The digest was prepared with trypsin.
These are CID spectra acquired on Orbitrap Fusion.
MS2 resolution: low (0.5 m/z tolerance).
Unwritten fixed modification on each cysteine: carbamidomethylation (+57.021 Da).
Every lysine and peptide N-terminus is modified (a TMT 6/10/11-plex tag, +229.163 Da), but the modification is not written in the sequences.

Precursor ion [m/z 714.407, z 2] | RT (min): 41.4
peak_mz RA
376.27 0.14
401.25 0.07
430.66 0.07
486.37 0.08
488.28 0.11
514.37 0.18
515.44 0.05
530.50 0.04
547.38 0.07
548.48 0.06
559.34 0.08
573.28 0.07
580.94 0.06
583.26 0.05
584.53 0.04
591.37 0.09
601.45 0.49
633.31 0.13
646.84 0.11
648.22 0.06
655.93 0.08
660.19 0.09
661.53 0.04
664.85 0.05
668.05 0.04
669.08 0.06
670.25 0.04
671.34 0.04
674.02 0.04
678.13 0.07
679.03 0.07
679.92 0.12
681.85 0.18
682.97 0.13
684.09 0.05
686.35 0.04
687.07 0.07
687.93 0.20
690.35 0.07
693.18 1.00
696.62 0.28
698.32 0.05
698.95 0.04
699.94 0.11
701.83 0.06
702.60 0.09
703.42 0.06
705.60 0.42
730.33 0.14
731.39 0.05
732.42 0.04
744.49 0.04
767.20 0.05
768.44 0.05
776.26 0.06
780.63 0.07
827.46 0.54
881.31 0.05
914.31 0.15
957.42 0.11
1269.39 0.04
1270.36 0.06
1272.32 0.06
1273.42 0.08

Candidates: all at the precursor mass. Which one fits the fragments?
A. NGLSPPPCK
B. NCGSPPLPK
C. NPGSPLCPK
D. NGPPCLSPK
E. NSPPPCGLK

NGLSPPPCK, choice A. b and y ions matched to peaks: 9 for A, 4 for B, 2 for C, 3 for D and 1 for E.

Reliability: 0.99
Annotated peaks:
827.46  y5
601.45  b4
705.60  precursor-H2O^2+
514.37  b3
914.31  y6
376.27  y1
730.33  y4
633.31  y3
486.37  a3
401.25  b2
731.39  y4 13C
698.32  b5
583.26  b4-H2O
515.44  b3 13C